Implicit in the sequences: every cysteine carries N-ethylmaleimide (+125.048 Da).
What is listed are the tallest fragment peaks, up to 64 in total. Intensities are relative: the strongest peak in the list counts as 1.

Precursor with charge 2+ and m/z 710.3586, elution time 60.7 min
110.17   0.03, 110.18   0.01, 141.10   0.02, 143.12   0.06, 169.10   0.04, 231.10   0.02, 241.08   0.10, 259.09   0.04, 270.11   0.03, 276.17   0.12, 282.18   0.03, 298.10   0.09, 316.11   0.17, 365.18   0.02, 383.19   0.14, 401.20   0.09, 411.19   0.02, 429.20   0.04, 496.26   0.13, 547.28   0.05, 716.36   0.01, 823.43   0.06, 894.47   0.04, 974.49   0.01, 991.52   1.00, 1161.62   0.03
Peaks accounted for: 276.17 (y2), 547.28 (y5), 823.43 (y7), 894.47 (y8), 991.52 (y9), 496.26 (y9 2+), 1161.62 (y11), 259.09 (b2), 316.11 (b3), 429.20 (b4), 974.49 (y9-NH3), 241.08 (b2-H2O), 298.10 (b3-H2O), 411.19 (b4-H2O), 231.10 (a2), 401.20 (a4), 141.10 (internal PA-CO), 169.10 (internal PA), 282.18 (internal IPA)
Match: EEGIPAIYGVDTR
Match probability: 0.99
Mods: none | Monoisotopic mass: 1418.7042 Da | Explained intensity: 88% | Cleavages seen: 7 of 12 | Measured neutral mass: 1418.703 Da

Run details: The study's record names Yarrowia lipolytica and Rhodotorula toruloides. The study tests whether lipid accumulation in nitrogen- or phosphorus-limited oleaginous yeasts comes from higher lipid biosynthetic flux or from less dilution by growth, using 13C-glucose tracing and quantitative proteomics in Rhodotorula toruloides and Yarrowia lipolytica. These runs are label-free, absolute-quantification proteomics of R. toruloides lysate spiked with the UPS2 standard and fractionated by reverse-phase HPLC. Sample details: strain: IFO0880; material: cells; method: label-free data-dependent acquisition, Orbitrap Fusion Lumos. The digesting enzyme was trypsin. The experiment used HCD for fragmentation.